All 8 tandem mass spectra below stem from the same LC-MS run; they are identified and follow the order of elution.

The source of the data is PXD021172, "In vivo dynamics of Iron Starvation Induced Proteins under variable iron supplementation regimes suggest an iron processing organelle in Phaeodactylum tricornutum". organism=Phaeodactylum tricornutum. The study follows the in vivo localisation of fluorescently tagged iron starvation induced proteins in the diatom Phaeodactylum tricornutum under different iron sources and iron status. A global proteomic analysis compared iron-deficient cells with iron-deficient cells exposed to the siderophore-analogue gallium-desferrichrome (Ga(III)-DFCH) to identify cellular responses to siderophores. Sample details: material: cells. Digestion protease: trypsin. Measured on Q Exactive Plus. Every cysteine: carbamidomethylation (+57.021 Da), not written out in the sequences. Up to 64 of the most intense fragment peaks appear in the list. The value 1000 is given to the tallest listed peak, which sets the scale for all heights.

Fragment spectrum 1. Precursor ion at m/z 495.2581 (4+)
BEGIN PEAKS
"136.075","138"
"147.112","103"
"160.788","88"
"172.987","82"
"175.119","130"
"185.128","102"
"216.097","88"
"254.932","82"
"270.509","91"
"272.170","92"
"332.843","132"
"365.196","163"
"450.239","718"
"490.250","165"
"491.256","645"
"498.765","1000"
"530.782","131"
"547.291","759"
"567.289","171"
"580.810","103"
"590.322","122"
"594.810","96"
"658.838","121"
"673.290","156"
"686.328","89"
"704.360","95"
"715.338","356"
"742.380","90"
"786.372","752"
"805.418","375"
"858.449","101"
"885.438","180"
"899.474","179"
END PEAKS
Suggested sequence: LSNRDEAVPPPSTGERPR (0.90)
Precursor neutral mass: 1977.003 Da
Assignments:
498.765  y9++
547.291  y10++
786.372  b7
450.239  y8++
715.338  b6
885.438  b8
899.474  y8
490.250  y9-NH3++
365.196  y10+++
332.843  y9+++
175.119  y1
272.170  y2

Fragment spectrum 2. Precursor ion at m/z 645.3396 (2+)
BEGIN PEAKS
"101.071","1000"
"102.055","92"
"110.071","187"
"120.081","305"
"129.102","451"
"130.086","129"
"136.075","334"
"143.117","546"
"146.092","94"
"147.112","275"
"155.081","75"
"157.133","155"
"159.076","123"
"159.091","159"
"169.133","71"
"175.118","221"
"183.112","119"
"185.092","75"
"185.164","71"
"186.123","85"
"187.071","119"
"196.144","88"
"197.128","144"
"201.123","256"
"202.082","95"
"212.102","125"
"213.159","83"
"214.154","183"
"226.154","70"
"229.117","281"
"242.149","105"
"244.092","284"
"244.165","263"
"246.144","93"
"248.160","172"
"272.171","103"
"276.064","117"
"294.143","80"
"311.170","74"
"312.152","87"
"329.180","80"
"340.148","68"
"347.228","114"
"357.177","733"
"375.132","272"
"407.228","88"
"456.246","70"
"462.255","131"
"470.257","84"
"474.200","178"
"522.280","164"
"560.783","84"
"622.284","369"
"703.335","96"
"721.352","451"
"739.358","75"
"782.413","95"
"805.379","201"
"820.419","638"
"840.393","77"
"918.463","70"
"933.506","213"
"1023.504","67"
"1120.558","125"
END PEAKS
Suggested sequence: LDQIVVCDVTK (0.99)
Precursor neutral mass: 1288.665 Da
Assignments:
101.071  Imm-Q
357.177  b3
820.419  y7
129.102  y1-H2O
721.352  y6
622.284  y5
229.117  b2
147.112  y1
375.132  VCD internal
201.123  a2
933.506  y8
474.200  VVCD internal
248.160  y2
522.280  y9-H2O++
462.255  y4
130.086  y1-NH3
347.228  y3
703.335  y6-H2O
470.257  b4
329.180  a3
456.246  DQIV internal
340.148  b3-NH3

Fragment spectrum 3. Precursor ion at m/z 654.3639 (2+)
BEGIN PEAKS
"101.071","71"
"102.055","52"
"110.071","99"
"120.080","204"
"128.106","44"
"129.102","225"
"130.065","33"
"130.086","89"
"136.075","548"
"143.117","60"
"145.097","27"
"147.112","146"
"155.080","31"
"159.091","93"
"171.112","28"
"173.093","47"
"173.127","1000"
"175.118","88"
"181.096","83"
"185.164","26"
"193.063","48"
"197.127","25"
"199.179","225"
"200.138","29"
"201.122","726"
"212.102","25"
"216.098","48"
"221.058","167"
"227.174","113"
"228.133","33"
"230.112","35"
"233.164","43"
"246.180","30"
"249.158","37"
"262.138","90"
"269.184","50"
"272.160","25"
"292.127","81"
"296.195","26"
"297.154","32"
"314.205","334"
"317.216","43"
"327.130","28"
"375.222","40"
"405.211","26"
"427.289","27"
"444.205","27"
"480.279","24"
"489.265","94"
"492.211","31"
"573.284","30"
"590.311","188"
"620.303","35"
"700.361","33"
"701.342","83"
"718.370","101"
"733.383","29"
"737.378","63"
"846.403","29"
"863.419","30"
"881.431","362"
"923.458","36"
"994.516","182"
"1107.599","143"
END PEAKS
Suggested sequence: SILLYQTNLDK (0.99)
Precursor neutral mass: 1306.713 Da
Assignments:
173.127  a2
201.122  b2
136.075  Imm-Y
881.431  y7
314.205  b3
199.179  IL-CO internal
129.102  y1-H2O
590.311  y5
994.516  y8
147.112  y1
1107.599  y9
227.174  IL internal
718.370  y6
489.265  y4
262.138  y2
130.086  y1-NH3
701.342  y6-NH3
292.127  YQ internal
101.071  Imm-Q
216.098  TN internal
375.222  y3
230.112  QT internal
700.361  y6-H2O
228.133  NL internal
863.419  y7-H2O
573.284  y5-NH3
200.138  NL-CO internal
427.289  b4
444.205  TNLD internal
296.195  b3-H2O
405.211  LYQ internal
212.102  QT-H2O internal

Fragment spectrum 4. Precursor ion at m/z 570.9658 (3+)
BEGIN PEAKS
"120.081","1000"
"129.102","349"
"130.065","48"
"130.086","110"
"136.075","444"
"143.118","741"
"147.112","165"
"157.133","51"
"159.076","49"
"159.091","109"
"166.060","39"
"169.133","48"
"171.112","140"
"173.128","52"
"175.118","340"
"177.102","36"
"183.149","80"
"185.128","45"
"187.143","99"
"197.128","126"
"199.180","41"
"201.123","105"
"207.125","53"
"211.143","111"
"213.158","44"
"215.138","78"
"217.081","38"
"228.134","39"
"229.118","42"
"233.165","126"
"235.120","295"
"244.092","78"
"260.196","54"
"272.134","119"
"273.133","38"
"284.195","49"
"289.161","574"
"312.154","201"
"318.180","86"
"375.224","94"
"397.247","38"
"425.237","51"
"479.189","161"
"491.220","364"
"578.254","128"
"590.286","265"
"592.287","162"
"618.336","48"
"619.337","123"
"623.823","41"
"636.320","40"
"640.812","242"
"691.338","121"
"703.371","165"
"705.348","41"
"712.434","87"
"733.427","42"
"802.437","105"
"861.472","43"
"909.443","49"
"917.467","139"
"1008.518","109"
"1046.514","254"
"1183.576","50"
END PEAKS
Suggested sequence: GLFLPHEDVLVSDNR (0.99)
Precursor neutral mass: 1709.876 Da
Assignments:
120.081  Imm-F
143.118  a2
289.161  y2
491.220  y4
175.118  y1
235.120  PH internal
590.286  y5
1046.514  y9
640.812  y11++
703.371  y6
592.287  y10++
479.189  PHED internal
171.112  b2
917.467  y8
578.254  PHEDV internal
691.338  PHEDVL internal
272.134  y2-NH3
211.143  LP internal
1008.518  b9
802.437  y7
318.180  b3
183.149  LP-CO internal
207.125  PH-CO internal
1183.576  y10
909.443  b8
213.158  VL internal

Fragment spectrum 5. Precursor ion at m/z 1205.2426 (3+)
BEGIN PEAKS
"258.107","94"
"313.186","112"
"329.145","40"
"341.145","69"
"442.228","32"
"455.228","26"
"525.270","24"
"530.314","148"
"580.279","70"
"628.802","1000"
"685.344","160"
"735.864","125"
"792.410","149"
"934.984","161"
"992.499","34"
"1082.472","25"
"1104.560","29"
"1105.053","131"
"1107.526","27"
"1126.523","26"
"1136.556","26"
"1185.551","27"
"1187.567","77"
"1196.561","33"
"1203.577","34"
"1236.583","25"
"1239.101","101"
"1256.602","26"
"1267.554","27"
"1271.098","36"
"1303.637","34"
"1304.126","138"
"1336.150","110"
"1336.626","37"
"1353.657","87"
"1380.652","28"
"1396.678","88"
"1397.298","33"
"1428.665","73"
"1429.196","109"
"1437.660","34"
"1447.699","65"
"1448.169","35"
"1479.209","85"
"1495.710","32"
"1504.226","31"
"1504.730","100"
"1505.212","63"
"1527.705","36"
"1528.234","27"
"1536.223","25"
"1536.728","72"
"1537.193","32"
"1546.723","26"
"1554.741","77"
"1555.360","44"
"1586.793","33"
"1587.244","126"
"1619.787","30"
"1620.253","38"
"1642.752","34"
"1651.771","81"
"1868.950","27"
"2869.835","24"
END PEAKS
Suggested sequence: IAQETNTSVEANM[+15.9949]PQDWVLTIPSYYTDAQRR (0.99)
Precursor neutral mass: 3612.706 Da
Assignments:
628.802  y10++
934.984  y15++
685.344  y11++
792.410  y13++
530.314  y4
1105.053  y18++
735.864  y12++
313.186  b3
1504.730  y26-CH4SO++ iso1
258.107  QE internal
1396.678  y24-CH4SO++
1479.209  y25++
1428.665  y24++
1536.728  y26++ iso1
580.279  y9++
341.145  PQD internal
329.145  AQE internal
1527.705  y26-NH3++
1271.098  y21++
992.499  y16++
1642.752  y28-NH3++
442.228  b4
1504.226  y26-CH4SO++
1868.950  y15
1126.523  b11-H2O
455.228  y7++
1256.602  y10
1536.223  y26++
525.270  b5-H2O

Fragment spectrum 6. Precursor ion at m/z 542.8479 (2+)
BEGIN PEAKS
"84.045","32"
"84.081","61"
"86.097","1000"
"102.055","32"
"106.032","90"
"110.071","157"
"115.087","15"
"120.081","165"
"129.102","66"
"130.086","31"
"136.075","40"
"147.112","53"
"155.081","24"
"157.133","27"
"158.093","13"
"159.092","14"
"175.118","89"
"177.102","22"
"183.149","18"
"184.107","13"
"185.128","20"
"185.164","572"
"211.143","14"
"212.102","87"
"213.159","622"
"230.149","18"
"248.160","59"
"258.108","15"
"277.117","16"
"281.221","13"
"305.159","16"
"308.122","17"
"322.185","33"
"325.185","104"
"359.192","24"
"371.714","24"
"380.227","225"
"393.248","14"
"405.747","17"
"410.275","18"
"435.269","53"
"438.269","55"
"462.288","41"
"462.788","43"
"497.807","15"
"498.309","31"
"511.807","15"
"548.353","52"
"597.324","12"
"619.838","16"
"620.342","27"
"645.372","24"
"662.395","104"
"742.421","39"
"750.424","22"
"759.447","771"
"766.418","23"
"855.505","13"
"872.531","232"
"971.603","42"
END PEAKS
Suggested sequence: IVIPNLLFR (0.99)
Precursor neutral mass: 1083.681 Da
Assignments:
86.097  Imm-L/I
759.447  y6
213.159  b2
185.164  a2
872.531  y7
380.227  y6++
120.081  Imm-F
662.395  y5
325.185  IPN internal
175.118  y1
212.102  PN internal
438.269  IPNL internal
435.269  y3
548.353  y4
971.603  y8
742.421  y6-NH3
322.185  y2
371.714  y6-NH3++
645.372  y5-NH3
183.149  IP-CO internal
305.159  y2-NH3
211.143  IP internal
855.505  y7-NH3
158.093  y1-NH3
184.107  PN-CO internal

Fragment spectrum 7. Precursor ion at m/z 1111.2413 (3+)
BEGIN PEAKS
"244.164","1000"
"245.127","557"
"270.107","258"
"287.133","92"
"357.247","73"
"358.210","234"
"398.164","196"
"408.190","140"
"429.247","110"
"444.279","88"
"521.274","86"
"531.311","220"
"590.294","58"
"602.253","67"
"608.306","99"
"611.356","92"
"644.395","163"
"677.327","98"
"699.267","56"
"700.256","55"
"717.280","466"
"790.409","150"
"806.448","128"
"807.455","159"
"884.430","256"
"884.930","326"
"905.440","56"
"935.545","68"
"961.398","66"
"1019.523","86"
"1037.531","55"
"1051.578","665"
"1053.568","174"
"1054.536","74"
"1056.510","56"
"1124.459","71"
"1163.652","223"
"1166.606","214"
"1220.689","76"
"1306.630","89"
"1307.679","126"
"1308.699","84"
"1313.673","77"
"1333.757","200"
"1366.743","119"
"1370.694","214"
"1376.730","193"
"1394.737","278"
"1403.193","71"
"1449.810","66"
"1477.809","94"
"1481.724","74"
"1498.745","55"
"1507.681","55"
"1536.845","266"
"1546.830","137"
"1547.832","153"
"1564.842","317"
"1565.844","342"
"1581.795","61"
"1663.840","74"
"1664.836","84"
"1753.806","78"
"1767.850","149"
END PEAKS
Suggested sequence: AVPFLPRPINLDGSSPGDQGFDPFYLSSIPK (0.90)
Precursor neutral mass: 3330.702 Da
Assignments:
244.164  y2
1051.578  y9
245.127  PF internal
1565.844  b15 iso1
884.930  y16++ iso1
1564.842  b15
1536.845  a15
270.107  PGD internal
884.430  y16++
358.210  PFL internal
531.311  y5
1166.606  y10
1370.694  y12
1333.757  b12
398.164  PGDQ internal
644.395  y6
807.455  y7
1547.832  b15-H2O iso1
1767.850  y16
408.190  PFY internal
1546.830  b15-H2O
608.306  PFYLS internal
1477.809  b14
444.279  y4
521.274  PFYL internal
1313.673  y11
1481.724  y13-NH3
1054.536  y29+++
357.247  y3
602.253  PGDQGF internal
1449.810  a14
1498.745  y13

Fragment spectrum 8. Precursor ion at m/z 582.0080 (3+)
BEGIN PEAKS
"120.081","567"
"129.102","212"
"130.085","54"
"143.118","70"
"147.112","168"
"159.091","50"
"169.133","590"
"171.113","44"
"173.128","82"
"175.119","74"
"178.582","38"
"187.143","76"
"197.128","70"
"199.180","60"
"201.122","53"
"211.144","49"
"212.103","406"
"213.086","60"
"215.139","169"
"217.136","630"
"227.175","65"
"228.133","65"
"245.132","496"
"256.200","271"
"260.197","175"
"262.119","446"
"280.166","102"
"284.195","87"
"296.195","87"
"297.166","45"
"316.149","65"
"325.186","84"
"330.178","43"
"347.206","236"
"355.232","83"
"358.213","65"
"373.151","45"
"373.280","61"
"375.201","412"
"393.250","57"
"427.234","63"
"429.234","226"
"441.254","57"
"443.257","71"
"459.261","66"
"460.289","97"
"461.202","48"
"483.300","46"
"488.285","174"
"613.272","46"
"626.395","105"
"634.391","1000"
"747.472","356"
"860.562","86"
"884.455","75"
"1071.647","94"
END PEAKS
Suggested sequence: LMITVDPNLIGGFLIK (0.99)
Precursor neutral mass: 1743.002 Da
Assignments:
634.391  y6
217.136  a2
120.081  Imm-F
245.132  b2
262.119  GGF internal
375.201  IGGF internal
212.103  PN internal
747.472  y7
429.234  ITVD internal
129.102  y1-H2O
260.197  y2
215.139  IT internal
147.112  y1
1071.647  y10
284.195  LIG internal
860.562  y8
325.186  PNL internal
173.128  TV-CO internal
187.143  y3++
884.455  b8
143.118  IG-CO internal
197.128  IT-H2O internal
459.261  b4
227.175  LI internal
358.213  b3
228.133  NL internal
316.149  TVD internal
373.280  y3
199.180  LI-CO internal
213.086  DP internal
441.254  b4-H2O
130.085  y1-NH3
201.122  TV internal
171.113  IG internal